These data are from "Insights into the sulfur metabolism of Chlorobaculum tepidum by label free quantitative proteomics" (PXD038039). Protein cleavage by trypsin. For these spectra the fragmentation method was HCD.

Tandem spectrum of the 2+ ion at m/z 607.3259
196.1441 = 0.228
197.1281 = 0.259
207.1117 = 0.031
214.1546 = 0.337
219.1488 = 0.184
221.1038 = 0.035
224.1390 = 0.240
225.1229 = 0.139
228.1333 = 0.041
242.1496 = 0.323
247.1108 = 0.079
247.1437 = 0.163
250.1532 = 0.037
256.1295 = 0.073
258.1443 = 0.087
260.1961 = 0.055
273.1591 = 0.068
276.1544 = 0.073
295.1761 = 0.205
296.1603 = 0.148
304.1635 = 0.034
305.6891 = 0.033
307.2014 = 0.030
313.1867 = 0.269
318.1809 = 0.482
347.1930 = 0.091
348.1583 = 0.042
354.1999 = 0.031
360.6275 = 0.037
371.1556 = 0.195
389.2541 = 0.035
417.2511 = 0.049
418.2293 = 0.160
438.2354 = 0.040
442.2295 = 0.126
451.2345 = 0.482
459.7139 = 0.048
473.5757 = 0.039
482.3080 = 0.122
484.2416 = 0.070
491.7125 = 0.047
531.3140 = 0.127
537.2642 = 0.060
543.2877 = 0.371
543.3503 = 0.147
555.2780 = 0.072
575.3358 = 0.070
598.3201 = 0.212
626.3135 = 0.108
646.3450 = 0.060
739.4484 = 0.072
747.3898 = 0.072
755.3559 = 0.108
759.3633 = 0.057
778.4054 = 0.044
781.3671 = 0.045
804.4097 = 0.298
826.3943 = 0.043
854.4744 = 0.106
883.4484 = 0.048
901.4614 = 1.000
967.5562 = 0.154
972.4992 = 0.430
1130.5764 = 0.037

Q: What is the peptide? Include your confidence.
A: QLAPGTDLAAEK (very high)

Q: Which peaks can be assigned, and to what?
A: 214.1546 -> a2, 224.1390 -> b2-H2O, 225.1229 -> b2-NH3, 242.1496 -> b2, 256.1295 -> int PGT, 258.1443 -> y2-H2O, 276.1544 -> y2, 295.1761 -> b3-H2O, 296.1603 -> b3-NH3, 313.1867 -> b3, 347.1930 -> y3, 371.1556 -> int PGTD, 418.2293 -> y4, 442.2295 -> y9-H2O++, 451.2345 -> y9++, 484.2416 -> int PGTDL, 531.3140 -> y5, 555.2780 -> int PGTDLA, 598.3201 -> precursor-H2O++, 646.3450 -> y6, 747.3898 -> y7, 778.4054 -> b8-H2O, 804.4097 -> y8, 883.4484 -> y9-H2O, 901.4614 -> y9, 972.4992 -> y10

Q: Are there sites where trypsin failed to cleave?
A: None were missed.

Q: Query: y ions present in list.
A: y2, y3, y4, y5, y6, y7, y8, y9 and y10.